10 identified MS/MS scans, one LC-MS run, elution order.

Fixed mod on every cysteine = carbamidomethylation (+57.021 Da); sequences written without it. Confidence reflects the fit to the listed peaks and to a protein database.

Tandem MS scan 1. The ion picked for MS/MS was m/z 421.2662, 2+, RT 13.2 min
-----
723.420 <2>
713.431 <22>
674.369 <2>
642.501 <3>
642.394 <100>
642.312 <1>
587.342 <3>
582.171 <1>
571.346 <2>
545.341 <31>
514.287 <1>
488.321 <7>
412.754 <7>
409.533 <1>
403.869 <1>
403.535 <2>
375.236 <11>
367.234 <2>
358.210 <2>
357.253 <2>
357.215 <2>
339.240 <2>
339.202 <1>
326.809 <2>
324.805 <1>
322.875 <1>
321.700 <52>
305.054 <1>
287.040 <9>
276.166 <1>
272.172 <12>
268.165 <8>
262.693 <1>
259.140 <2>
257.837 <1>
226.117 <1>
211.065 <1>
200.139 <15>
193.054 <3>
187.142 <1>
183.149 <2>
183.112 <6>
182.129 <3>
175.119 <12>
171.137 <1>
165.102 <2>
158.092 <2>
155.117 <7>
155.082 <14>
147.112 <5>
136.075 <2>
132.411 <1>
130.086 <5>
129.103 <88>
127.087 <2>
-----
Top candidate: KAPGIVTR
Conf.: confident
Fragment annotation:
-----
723.420 <2> unassigned
713.431 <22> y7
674.369 <2> unassigned
642.501 <3> unassigned
642.394 <100> y6
642.312 <1> unassigned
587.342 <3> unassigned
582.171 <1> unassigned
571.346 <2> unassigned
545.341 <31> y5
514.287 <1> unassigned
488.321 <7> y4
412.754 <7> precursor-NH3^2
409.533 <1> unassigned
403.869 <1> unassigned
403.535 <2> unassigned
375.236 <11> y3
367.234 <2> PGIV internal
358.210 <2> y3-NH3
357.253 <2> unassigned
357.215 <2> y7^2
339.240 <2> unassigned
339.202 <1> APGI internal
326.809 <2> unassigned
324.805 <1> unassigned
322.875 <1> unassigned
321.700 <52> y6^2
305.054 <1> unassigned
287.040 <9> unassigned
276.166 <1> y2
272.172 <12> unassigned
268.165 <8> PGI internal
262.693 <1> unassigned
259.140 <2> y2-NH3
257.837 <1> unassigned
226.117 <1> APG internal
211.065 <1> unassigned
200.139 <15> b2
193.054 <3> unassigned
187.142 <1> unassigned
183.149 <2> unassigned
183.112 <6> b2-NH3
182.129 <3> b2-H2O
175.119 <12> y1
171.137 <1> unassigned
165.102 <2> unassigned
158.092 <2> y1-NH3
155.117 <7> unassigned
155.082 <14> PG internal
147.112 <5> unassigned
136.075 <2> unassigned
132.411 <1> unassigned
130.086 <5> unassigned
129.103 <88> unassigned
127.087 <2> PG-CO internal
-----

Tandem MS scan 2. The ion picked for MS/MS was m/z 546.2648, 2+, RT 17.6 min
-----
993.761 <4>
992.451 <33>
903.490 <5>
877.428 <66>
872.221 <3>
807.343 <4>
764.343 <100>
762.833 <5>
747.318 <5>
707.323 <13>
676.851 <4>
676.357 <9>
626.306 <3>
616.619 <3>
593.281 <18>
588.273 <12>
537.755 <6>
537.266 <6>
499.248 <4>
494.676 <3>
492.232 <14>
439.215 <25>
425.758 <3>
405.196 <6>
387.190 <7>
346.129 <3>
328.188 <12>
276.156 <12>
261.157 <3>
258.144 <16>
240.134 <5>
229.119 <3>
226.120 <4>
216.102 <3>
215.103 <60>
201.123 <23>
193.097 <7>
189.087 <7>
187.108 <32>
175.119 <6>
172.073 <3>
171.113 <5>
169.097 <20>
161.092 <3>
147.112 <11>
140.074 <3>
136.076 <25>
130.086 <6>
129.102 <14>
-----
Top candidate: VDIGNTSEEK
Conf.: confident
Fragment annotation:
-----
993.761 <4> unassigned
992.451 <33> y9
903.490 <5> unassigned
877.428 <66> y8
872.221 <3> unassigned
807.343 <4> unassigned
764.343 <100> y7
762.833 <5> unassigned
747.318 <5> y7-NH3
707.323 <13> y6
676.851 <4> unassigned
676.357 <9> unassigned
626.306 <3> unassigned
616.619 <3> unassigned
593.281 <18> y5
588.273 <12> unassigned
537.755 <6> precursor-NH3^2
537.266 <6> precursor-H2O^2
499.248 <4> b5
494.676 <3> unassigned
492.232 <14> y4
439.215 <25> y8^2
425.758 <3> unassigned
405.196 <6> y3
387.190 <7> y3-H2O
346.129 <3> unassigned
328.188 <12> b3
276.156 <12> y2
261.157 <3> unassigned
258.144 <16> y2-H2O
240.134 <5> unassigned
229.119 <3> DI internal
226.120 <4> unassigned
216.102 <3> unassigned
215.103 <60> b2
201.123 <23> DI-CO internal
193.097 <7> unassigned
189.087 <7> TS internal
187.108 <32> a2
175.119 <6> unassigned
172.073 <3> GN internal
171.113 <5> IG internal
169.097 <20> unassigned
161.092 <3> TS-CO internal
147.112 <11> y1
140.074 <3> unassigned
136.076 <25> unassigned
130.086 <6> y1-NH3
129.102 <14> y1-H2O
-----

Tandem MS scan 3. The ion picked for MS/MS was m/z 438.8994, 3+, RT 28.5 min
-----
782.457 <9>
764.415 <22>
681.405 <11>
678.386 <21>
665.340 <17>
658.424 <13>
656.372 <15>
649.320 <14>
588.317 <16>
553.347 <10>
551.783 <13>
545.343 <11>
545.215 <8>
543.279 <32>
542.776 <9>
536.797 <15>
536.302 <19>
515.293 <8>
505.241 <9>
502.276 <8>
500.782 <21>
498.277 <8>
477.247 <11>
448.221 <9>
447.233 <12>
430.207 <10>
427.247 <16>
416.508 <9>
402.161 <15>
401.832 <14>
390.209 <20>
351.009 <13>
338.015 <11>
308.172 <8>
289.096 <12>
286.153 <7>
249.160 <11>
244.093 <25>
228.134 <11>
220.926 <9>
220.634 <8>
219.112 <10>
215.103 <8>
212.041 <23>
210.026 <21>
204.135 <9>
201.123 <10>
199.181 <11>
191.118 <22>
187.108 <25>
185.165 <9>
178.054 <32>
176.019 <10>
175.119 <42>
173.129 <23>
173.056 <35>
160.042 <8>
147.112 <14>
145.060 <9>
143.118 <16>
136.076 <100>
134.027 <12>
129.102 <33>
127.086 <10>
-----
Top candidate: DGAAFATGIHVAGK
Conf.: confident
Fragment annotation:
-----
782.457 <9> y8
764.415 <22> unassigned
681.405 <11> y7
678.386 <21> unassigned
665.340 <17> unassigned
658.424 <13> unassigned
656.372 <15> unassigned
649.320 <14> unassigned
588.317 <16> unassigned
553.347 <10> unassigned
551.783 <13> unassigned
545.343 <11> unassigned
545.215 <8> unassigned
543.279 <32> unassigned
542.776 <9> unassigned
536.797 <15> unassigned
536.302 <19> y11^2
515.293 <8> unassigned
505.241 <9> unassigned
502.276 <8> unassigned
500.782 <21> y10^2
498.277 <8> unassigned
477.247 <11> unassigned
448.221 <9> unassigned
447.233 <12> unassigned
430.207 <10> unassigned
427.247 <16> y9^2
416.508 <9> unassigned
402.161 <15> unassigned
401.832 <14> unassigned
390.209 <20> unassigned
351.009 <13> unassigned
338.015 <11> unassigned
308.172 <8> unassigned
289.096 <12> unassigned
286.153 <7> unassigned
249.160 <11> unassigned
244.093 <25> b3
228.134 <11> unassigned
220.926 <9> unassigned
220.634 <8> unassigned
219.112 <10> unassigned
215.103 <8> unassigned
212.041 <23> unassigned
210.026 <21> unassigned
204.135 <9> y2
201.123 <10> unassigned
199.181 <11> unassigned
191.118 <22> unassigned
187.108 <25> y2-NH3
185.165 <9> unassigned
178.054 <32> unassigned
176.019 <10> unassigned
175.119 <42> unassigned
173.129 <23> unassigned
173.056 <35> b2
160.042 <8> unassigned
147.112 <14> y1
145.060 <9> a2
143.118 <16> unassigned
136.076 <100> unassigned
134.027 <12> unassigned
129.102 <33> y1-H2O
127.086 <10> unassigned
-----

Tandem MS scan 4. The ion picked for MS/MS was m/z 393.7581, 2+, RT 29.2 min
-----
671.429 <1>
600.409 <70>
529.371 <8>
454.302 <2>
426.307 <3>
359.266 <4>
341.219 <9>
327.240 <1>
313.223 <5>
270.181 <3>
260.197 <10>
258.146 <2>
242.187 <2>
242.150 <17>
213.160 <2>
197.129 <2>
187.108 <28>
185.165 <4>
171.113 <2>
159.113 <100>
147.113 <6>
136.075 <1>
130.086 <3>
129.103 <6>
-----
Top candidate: SVAGLVLK
Conf.: confident
Fragment annotation:
-----
671.429 <1> unassigned
600.409 <70> y6
529.371 <8> y5
454.302 <2> unassigned
426.307 <3> unassigned
359.266 <4> y3
341.219 <9> VAGL internal
327.240 <1> unassigned
313.223 <5> unassigned
270.181 <3> GLV internal
260.197 <10> y2
258.146 <2> b3
242.187 <2> y2-H2O
242.150 <17> AGL internal
213.160 <2> LV internal
197.129 <2> unassigned
187.108 <28> b2
185.165 <4> LV-CO internal
171.113 <2> VA internal
159.113 <100> a2
147.113 <6> y1
136.075 <1> unassigned
130.086 <3> y1-NH3
129.103 <6> y1-H2O
-----

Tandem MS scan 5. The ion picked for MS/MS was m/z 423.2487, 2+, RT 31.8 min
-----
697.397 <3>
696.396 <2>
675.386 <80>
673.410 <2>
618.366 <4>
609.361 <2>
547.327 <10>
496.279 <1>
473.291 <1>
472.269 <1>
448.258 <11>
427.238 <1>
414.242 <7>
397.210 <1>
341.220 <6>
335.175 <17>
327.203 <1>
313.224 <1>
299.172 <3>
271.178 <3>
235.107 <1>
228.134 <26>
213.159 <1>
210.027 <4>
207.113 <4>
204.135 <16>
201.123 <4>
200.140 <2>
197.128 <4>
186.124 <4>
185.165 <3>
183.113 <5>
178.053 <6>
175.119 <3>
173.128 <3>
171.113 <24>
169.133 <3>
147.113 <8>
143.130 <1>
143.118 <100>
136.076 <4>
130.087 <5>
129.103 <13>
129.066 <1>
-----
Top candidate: GIGAVLMGK
Conf.: confident
Fragment annotation:
-----
697.397 <3> unassigned
696.396 <2> unassigned
675.386 <80> y7
673.410 <2> unassigned
618.366 <4> y6
609.361 <2> unassigned
547.327 <10> y5
496.279 <1> unassigned
473.291 <1> unassigned
472.269 <1> unassigned
448.258 <11> y4
427.238 <1> unassigned
414.242 <7> precursor-H2O^2
397.210 <1> unassigned
341.220 <6> IGAV internal
335.175 <17> y3
327.203 <1> unassigned
313.224 <1> unassigned
299.172 <3> b4
271.178 <3> a4
235.107 <1> unassigned
228.134 <26> b3
213.159 <1> VL internal
210.027 <4> unassigned
207.113 <4> unassigned
204.135 <16> y2
201.123 <4> unassigned
200.140 <2> a3
197.128 <4> unassigned
186.124 <4> y2-H2O
185.165 <3> VL-CO internal
183.113 <5> unassigned
178.053 <6> unassigned
175.119 <3> unassigned
173.128 <3> unassigned
171.113 <24> b2
169.133 <3> unassigned
147.113 <8> y1
143.130 <1> unassigned
143.118 <100> a2
136.076 <4> unassigned
130.087 <5> y1-NH3
129.103 <13> y1-H2O
129.066 <1> GA internal
-----

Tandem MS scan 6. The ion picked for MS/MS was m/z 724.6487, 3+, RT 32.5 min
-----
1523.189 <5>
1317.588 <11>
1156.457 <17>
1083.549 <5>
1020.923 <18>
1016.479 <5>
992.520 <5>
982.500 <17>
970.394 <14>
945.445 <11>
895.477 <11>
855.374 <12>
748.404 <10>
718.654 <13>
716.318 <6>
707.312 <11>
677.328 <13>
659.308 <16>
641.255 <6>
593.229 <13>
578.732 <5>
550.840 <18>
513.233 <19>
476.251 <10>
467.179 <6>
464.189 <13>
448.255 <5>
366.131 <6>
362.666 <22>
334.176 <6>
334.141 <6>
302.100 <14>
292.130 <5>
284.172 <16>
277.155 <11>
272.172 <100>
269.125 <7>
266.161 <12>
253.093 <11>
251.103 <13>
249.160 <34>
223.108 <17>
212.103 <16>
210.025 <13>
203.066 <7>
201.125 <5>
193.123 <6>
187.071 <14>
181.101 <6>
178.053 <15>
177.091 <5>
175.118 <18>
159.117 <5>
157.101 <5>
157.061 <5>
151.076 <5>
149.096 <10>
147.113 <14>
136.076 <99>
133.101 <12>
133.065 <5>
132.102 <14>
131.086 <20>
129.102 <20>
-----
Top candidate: LYGAAGGSPNGAGEDMPNHDEL
Conf.: confident
Fragment annotation:
-----
1523.189 <5> unassigned
1317.588 <11> unassigned
1156.457 <17> y10
1083.549 <5> unassigned
1020.923 <18> b21^2
1016.479 <5> b12
992.520 <5> unassigned
982.500 <17> unassigned
970.394 <14> y8
945.445 <11> b11
895.477 <11> unassigned
855.374 <12> y7
748.404 <10> unassigned
718.654 <13> unassigned
716.318 <6> unassigned
707.312 <11> unassigned
677.328 <13> b8
659.308 <16> b8-H2O
641.255 <6> unassigned
593.229 <13> PNHDE internal
578.732 <5> y10^2
550.840 <18> unassigned
513.233 <19> y4
476.251 <10> b5
467.179 <6> unassigned
464.189 <13> PNHD internal
448.255 <5> a5
366.131 <6> unassigned
362.666 <22> y6^2
334.176 <6> b3
334.141 <6> unassigned
302.100 <14> GED internal
292.130 <5> YGA internal
284.172 <16> unassigned
277.155 <11> b2
272.172 <100> unassigned
269.125 <7> PNG internal
266.161 <12> unassigned
253.093 <11> HD internal
251.103 <13> unassigned
249.160 <34> a2
223.108 <17> unassigned
212.103 <16> PN internal
210.025 <13> unassigned
203.066 <7> unassigned
201.125 <5> unassigned
193.123 <6> unassigned
187.071 <14> GE internal
181.101 <6> unassigned
178.053 <15> unassigned
177.091 <5> unassigned
175.118 <18> unassigned
159.117 <5> unassigned
157.101 <5> unassigned
157.061 <5> unassigned
151.076 <5> unassigned
149.096 <10> unassigned
147.113 <14> unassigned
136.076 <99> immonium Y
133.101 <12> unassigned
133.065 <5> unassigned
132.102 <14> y1
131.086 <20> unassigned
129.102 <20> unassigned
-----

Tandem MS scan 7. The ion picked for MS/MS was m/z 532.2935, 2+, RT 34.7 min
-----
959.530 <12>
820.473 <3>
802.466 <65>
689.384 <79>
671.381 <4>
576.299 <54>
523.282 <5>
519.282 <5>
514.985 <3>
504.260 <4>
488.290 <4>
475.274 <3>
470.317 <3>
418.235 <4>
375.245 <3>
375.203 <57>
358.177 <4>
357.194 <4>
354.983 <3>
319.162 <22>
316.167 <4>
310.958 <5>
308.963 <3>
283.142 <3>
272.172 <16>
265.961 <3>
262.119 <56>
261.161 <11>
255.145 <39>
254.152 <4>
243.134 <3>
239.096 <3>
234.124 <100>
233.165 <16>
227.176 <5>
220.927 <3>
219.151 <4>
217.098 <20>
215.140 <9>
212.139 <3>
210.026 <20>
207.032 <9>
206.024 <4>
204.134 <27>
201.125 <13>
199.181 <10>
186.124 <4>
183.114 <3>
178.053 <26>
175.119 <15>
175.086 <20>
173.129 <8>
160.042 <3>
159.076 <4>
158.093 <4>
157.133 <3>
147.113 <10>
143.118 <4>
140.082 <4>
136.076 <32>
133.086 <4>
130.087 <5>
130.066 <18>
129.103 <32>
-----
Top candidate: NFILGTVDGK
Conf.: confident
Fragment annotation:
-----
959.530 <12> unassigned
820.473 <3> unassigned
802.466 <65> y8
689.384 <79> y7
671.381 <4> y7-H2O
576.299 <54> y6
523.282 <5> precursor-H2O^2
519.282 <5> y5
514.985 <3> unassigned
504.260 <4> unassigned
488.290 <4> b4
475.274 <3> y9^2
470.317 <3> unassigned
418.235 <4> y4
375.245 <3> unassigned
375.203 <57> b3
358.177 <4> b3-NH3
357.194 <4> b3-H2O
354.983 <3> unassigned
319.162 <22> y3
316.167 <4> unassigned
310.958 <5> unassigned
308.963 <3> unassigned
283.142 <3> unassigned
272.172 <16> unassigned
265.961 <3> unassigned
262.119 <56> b2
261.161 <11> FI internal
255.145 <39> unassigned
254.152 <4> unassigned
243.134 <3> unassigned
239.096 <3> unassigned
234.124 <100> a2
233.165 <16> FI-CO internal
227.176 <5> IL internal
220.927 <3> unassigned
219.151 <4> unassigned
217.098 <20> unassigned
215.140 <9> unassigned
212.139 <3> unassigned
210.026 <20> unassigned
207.032 <9> unassigned
206.024 <4> unassigned
204.134 <27> y2
201.125 <13> TV internal
199.181 <10> IL-CO internal
186.124 <4> y2-H2O
183.114 <3> TV-H2O internal
178.053 <26> unassigned
175.119 <15> unassigned
175.086 <20> unassigned
173.129 <8> TV-CO internal
160.042 <3> unassigned
159.076 <4> GT internal
158.093 <4> unassigned
157.133 <3> unassigned
147.113 <10> y1
143.118 <4> unassigned
140.082 <4> unassigned
136.076 <32> unassigned
133.086 <4> unassigned
130.087 <5> y1-NH3
130.066 <18> unassigned
129.103 <32> y1-H2O
-----

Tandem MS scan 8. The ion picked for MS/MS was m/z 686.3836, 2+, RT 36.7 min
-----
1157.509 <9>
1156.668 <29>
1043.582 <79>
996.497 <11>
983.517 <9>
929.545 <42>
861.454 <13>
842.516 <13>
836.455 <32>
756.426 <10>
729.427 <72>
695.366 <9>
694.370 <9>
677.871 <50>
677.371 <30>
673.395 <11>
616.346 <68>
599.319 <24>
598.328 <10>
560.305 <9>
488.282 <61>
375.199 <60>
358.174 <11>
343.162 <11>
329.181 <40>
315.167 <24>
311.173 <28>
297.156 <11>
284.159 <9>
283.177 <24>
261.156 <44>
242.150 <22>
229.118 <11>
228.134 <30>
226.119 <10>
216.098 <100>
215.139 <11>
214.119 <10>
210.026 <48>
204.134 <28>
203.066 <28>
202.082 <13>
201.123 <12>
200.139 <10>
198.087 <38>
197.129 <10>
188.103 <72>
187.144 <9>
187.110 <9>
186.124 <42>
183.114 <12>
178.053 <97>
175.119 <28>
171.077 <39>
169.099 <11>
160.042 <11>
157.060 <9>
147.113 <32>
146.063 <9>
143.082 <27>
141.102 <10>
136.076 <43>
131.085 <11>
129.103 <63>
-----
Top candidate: NTLNSLIQLNNK
Conf.: confident
Fragment annotation:
-----
1157.509 <9> unassigned
1156.668 <29> y10
1043.582 <79> y9
996.497 <11> unassigned
983.517 <9> unassigned
929.545 <42> y8
861.454 <13> unassigned
842.516 <13> y7
836.455 <32> unassigned
756.426 <10> b7
729.427 <72> y6
695.366 <9> unassigned
694.370 <9> unassigned
677.871 <50> precursor-NH3^2
677.371 <30> precursor-H2O^2
673.395 <11> unassigned
616.346 <68> y5
599.319 <24> y5-NH3
598.328 <10> unassigned
560.305 <9> unassigned
488.282 <61> y4
375.199 <60> y3
358.174 <11> y3-NH3
343.162 <11> unassigned
329.181 <40> b3
315.167 <24> LNS internal
311.173 <28> b3-H2O
297.156 <11> LNS-H2O internal
284.159 <9> unassigned
283.177 <24> unassigned
261.156 <44> y2
242.150 <22> IQ internal
229.118 <11> unassigned
228.134 <30> LN internal
226.119 <10> unassigned
216.098 <100> b2
215.139 <11> TL internal
214.119 <10> unassigned
210.026 <48> unassigned
204.134 <28> unassigned
203.066 <28> unassigned
202.082 <13> NS internal
201.123 <12> SL internal
200.139 <10> LN-CO internal
198.087 <38> b2-H2O
197.129 <10> TL-H2O internal
188.103 <72> a2
187.144 <9> TL-CO internal
187.110 <9> unassigned
186.124 <42> unassigned
183.114 <12> SL-H2O internal
178.053 <97> unassigned
175.119 <28> unassigned
171.077 <39> unassigned
169.099 <11> unassigned
160.042 <11> unassigned
157.060 <9> unassigned
147.113 <32> y1
146.063 <9> unassigned
143.082 <27> unassigned
141.102 <10> unassigned
136.076 <43> unassigned
131.085 <11> unassigned
129.103 <63> y1-H2O
-----

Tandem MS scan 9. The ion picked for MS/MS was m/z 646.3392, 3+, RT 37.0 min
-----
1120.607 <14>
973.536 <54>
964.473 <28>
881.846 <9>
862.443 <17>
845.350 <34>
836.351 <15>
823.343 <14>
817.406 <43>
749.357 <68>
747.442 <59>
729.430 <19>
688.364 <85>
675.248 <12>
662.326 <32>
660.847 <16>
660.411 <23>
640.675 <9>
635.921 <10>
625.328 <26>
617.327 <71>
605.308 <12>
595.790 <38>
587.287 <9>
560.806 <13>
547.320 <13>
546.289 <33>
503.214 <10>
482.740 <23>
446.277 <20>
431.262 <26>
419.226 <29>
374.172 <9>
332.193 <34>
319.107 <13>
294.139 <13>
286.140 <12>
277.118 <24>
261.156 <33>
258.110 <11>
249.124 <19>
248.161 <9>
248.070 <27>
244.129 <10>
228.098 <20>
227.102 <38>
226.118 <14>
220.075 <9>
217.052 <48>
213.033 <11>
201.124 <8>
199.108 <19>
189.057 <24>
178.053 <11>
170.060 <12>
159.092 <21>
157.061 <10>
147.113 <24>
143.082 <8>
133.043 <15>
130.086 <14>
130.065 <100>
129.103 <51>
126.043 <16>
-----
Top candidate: KAFVTLSPEFEAADVANK
Conf.: confident
Fragment annotation:
-----
1120.607 <14> b10
973.536 <54> b9
964.473 <28> y9
881.846 <9> unassigned
862.443 <17> unassigned
845.350 <34> unassigned
836.351 <15> unassigned
823.343 <14> unassigned
817.406 <43> y8
749.357 <68> unassigned
747.442 <59> b7
729.430 <19> b7-H2O
688.364 <85> y7
675.248 <12> unassigned
662.326 <32> unassigned
660.847 <16> b12^2
660.411 <23> b6
640.675 <9> unassigned
635.921 <10> unassigned
625.328 <26> b11^2
617.327 <71> y6
605.308 <12> unassigned
595.790 <38> y11^2
587.287 <9> unassigned
560.806 <13> b10^2
547.320 <13> b5
546.289 <33> y5
503.214 <10> PEFE internal
482.740 <23> y9^2
446.277 <20> b4
431.262 <26> y4
419.226 <29> unassigned
374.172 <9> PEF internal
332.193 <34> y3
319.107 <13> unassigned
294.139 <13> unassigned
286.140 <12> ADV internal
277.118 <24> EF internal
261.156 <33> y2
258.110 <11> AAD internal
249.124 <19> EF-CO internal
248.161 <9> unassigned
248.070 <27> unassigned
244.129 <10> y2-NH3
228.098 <20> unassigned
227.102 <38> PE internal
226.118 <14> unassigned
220.075 <9> unassigned
217.052 <48> unassigned
213.033 <11> unassigned
201.124 <8> VT internal
199.108 <19> PE-CO internal
189.057 <24> unassigned
178.053 <11> unassigned
170.060 <12> unassigned
159.092 <21> unassigned
157.061 <10> unassigned
147.113 <24> y1
143.082 <8> AA internal
133.043 <15> unassigned
130.086 <14> y1-NH3
130.065 <100> unassigned
129.103 <51> y1-H2O
126.043 <16> unassigned
-----

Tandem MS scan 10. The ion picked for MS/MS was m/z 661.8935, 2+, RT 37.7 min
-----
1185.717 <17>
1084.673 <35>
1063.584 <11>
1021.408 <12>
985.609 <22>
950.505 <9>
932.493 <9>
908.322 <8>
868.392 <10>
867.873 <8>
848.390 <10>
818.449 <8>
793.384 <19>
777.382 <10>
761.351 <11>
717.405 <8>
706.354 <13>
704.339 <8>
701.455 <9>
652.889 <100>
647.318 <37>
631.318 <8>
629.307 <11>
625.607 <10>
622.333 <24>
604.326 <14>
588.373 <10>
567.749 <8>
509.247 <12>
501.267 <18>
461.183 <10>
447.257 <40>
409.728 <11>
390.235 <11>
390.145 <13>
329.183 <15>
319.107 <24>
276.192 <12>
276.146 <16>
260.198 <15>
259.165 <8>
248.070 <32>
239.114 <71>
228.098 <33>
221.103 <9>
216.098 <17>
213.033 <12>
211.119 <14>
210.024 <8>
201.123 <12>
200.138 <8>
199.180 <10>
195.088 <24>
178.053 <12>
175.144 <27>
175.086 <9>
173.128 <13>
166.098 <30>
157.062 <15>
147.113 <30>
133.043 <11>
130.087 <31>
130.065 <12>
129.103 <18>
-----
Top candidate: HTVGNIITNLIK
Conf.: confident
Fragment annotation:
-----
1185.717 <17> y11
1084.673 <35> y10
1063.584 <11> b10
1021.408 <12> unassigned
985.609 <22> y9
950.505 <9> b9
932.493 <9> b9-H2O
908.322 <8> unassigned
868.392 <10> unassigned
867.873 <8> unassigned
848.390 <10> unassigned
818.449 <8> b8-H2O
793.384 <19> unassigned
777.382 <10> unassigned
761.351 <11> unassigned
717.405 <8> b7-H2O
706.354 <13> unassigned
704.339 <8> unassigned
701.455 <9> y6
652.889 <100> precursor-H2O^2
647.318 <37> unassigned
631.318 <8> unassigned
629.307 <11> unassigned
625.607 <10> unassigned
622.333 <24> b6
604.326 <14> b6-H2O
588.373 <10> y5
567.749 <8> unassigned
509.247 <12> b5
501.267 <18> unassigned
461.183 <10> unassigned
447.257 <40> unassigned
409.728 <11> b8-H2O^2
390.235 <11> unassigned
390.145 <13> unassigned
329.183 <15> ITN internal
319.107 <24> unassigned
276.192 <12> unassigned
276.146 <16> unassigned
260.198 <15> y2
259.165 <8> unassigned
248.070 <32> unassigned
239.114 <71> b2
228.098 <33> unassigned
221.103 <9> b2-H2O
216.098 <17> TN internal
213.033 <12> unassigned
211.119 <14> a2
210.024 <8> unassigned
201.123 <12> TV internal
200.138 <8> unassigned
199.180 <10> unassigned
195.088 <24> unassigned
178.053 <12> unassigned
175.144 <27> unassigned
175.086 <9> unassigned
173.128 <13> TV-CO internal
166.098 <30> unassigned
157.062 <15> unassigned
147.113 <30> y1
133.043 <11> unassigned
130.087 <31> y1-NH3
130.065 <12> unassigned
129.103 <18> y1-H2O
-----

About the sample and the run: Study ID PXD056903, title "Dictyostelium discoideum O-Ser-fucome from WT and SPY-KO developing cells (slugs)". Sampled organism(s): Dictyostelium discoideum. The sample: strain: AX3; genotype: wild type; treatment: immunoprecipitation with anti-O-Ser-fucose antibody; extract: anti-FOS immunoprecipitate. The protease here was trypsin. Tandem mass spectra were obtained on Q Exactive Plus by means of HCD fragmentation.